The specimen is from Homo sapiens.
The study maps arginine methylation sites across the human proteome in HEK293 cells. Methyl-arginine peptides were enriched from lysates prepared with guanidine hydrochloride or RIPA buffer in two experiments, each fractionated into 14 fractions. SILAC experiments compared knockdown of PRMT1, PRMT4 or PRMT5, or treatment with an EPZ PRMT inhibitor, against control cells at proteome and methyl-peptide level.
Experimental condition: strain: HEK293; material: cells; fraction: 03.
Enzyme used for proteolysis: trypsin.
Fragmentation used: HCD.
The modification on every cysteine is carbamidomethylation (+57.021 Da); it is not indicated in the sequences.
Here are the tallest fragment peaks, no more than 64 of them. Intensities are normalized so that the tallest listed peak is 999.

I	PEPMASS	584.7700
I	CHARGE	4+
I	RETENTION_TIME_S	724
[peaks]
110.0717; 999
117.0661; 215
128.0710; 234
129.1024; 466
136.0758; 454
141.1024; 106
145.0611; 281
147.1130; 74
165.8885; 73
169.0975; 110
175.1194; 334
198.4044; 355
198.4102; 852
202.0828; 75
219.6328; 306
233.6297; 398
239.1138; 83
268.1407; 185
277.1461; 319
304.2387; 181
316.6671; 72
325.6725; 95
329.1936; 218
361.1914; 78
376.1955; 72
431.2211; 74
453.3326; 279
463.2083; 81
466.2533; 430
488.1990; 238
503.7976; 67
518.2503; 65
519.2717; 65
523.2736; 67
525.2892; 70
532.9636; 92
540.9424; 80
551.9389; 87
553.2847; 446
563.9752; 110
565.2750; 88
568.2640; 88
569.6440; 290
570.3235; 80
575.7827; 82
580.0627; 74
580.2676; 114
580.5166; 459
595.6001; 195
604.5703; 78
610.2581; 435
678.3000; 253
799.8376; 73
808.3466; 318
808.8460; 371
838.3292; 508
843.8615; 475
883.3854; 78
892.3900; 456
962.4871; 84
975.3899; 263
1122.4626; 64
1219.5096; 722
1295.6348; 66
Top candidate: RTAHSPASATHPFHCSQCQR - very high, 99%
Molecular formula: C95H146N36O30S2
Share of listed intensity explained: 62%
Residues the ladder does not order: R1-A3, S8-H11, S16-Q17, C18-Q19
Marked peaks:
- y1, 175.1194
- y3, 463.2083
- y5, 678.3000
- y6, 838.3292
- y7, 975.3899
- y7^2, 488.1990
- y8, 1122.4626
- y9, 1219.5096
- y9^2, 610.2581
- y13^2, 808.3466
- y14^2, 843.8615
- y15^2, 892.3900
- b3, 329.1936
- b4, 466.2533
- b4^2, 233.6297
- b5, 553.2847
- b5^2, 277.1461
- b6^2, 325.6725
- b7^2, 361.1914
- y13-NH3^2, 799.8376
- y15-H2O^2, 883.3854
- b5-H2O^2, 268.1407
- b6-H2O^2, 316.6671
- b9-H2O^2, 431.2211
- b10-H2O, 962.4871
- a5, 525.2892
- prec-H2O^4, 580.2676
- prec-NH3^4, 580.5166
- internal PA-CO, 141.1024
- internal PA, 169.0975
- internal TH, 239.1138
- internal PASATH, 565.2750
- imm. H, 110.0717
- y13^2 iso1, 808.8460